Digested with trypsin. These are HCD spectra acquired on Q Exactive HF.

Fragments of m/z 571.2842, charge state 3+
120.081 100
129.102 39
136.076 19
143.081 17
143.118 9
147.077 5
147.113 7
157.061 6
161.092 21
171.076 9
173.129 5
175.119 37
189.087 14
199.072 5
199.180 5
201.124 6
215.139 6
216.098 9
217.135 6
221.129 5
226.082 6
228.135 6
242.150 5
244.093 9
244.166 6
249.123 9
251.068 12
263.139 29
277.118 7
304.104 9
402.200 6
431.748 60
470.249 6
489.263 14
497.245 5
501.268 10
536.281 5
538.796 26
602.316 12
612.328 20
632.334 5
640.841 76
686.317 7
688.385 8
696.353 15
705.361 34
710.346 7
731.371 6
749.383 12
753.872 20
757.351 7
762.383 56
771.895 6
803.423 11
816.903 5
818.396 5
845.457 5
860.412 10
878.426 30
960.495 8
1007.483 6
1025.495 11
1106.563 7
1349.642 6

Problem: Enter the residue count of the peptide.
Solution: The peptide is 15 residues long.

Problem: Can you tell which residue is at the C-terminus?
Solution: R = arginine.

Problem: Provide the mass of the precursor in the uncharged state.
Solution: Taking the proton mass 1.00728 off the m/z and then multiplying by 3 gives 1710.831 Da.

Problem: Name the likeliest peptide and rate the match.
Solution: STNEGFVDGLRVFDR
Reliability: 0.99
Not ruled out: none found

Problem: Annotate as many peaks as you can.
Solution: 120.08 -> imm. F; 161.09 -> a2; 171.08 -> b2-H2O; 175.12 -> y1; 189.09 -> b2; 216.10 -> TN internal; 226.08 -> NE-H2O internal; 244.09 -> NE internal; 431.75 -> y7^2; 489.26 -> y8^2; 536.28 -> y4; 538.80 -> y9^2; 612.33 -> y10^2; 632.33 -> y11-NH3^2; 640.84 -> y11^2; 696.35 -> y12-H2O^2; 705.36 -> y12^2; 753.87 -> y13-NH3^2; 762.38 -> y13^2; 845.46 -> y7-NH3; 960.50 -> y8-NH3

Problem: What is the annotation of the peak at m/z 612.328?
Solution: mz=612.328; ion=y10^2; description=the last 10 residues (FVDGLRVFDR), charge 2+